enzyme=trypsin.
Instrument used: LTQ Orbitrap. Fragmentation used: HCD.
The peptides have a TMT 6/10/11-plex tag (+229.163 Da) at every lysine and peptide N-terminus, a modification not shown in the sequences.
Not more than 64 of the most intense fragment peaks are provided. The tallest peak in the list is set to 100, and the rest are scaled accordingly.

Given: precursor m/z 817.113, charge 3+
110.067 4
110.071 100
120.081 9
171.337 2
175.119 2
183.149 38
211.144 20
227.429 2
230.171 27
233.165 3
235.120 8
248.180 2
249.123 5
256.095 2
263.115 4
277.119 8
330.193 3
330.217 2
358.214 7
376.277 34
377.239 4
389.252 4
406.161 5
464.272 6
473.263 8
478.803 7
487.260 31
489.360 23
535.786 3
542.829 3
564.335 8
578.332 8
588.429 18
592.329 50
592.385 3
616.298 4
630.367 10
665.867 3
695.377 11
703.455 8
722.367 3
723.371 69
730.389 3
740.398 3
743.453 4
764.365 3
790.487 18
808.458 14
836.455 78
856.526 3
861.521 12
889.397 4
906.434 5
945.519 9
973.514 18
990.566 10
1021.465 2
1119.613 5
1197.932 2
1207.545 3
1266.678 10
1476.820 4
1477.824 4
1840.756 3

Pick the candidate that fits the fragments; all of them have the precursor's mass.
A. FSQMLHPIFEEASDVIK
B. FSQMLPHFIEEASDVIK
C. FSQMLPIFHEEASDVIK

A, peptide FSQMLHPIFEEASDVIK.

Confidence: almost certain, 99%
What each peak is: 376.277 [y1], 489.360 [y2], 588.429 [y3], 703.455 [y4], 790.487 [y5], 861.521 [y6], 990.566 [y7], 1119.613 [y8], 1266.678 [y9], 1476.820 [y11], 377.239 [b1], 464.272 [b2], 592.329 [b3], 723.371 [b4], 836.455 [b5], 973.514 [b6], 487.260 [b6^2], 535.786 [b7^2], 665.867 [b9^2], 730.389 [b10^2], 564.335 [a3], 695.377 [a4], 808.458 [a5], 945.519 [a6], 183.149 [int(PI-CO)], 211.144 [int(PI)], 235.120 [int(HP)], 249.123 [int(FE-CO)], 277.119 [int(FE)], 358.214 [int(PIF)], 406.161 [int(FEE)], 616.298 [int(PIFEE)], 110.071 [immonium H], 120.081 [immonium F], 230.171 [whole tag], 1477.824 [y11 isotope]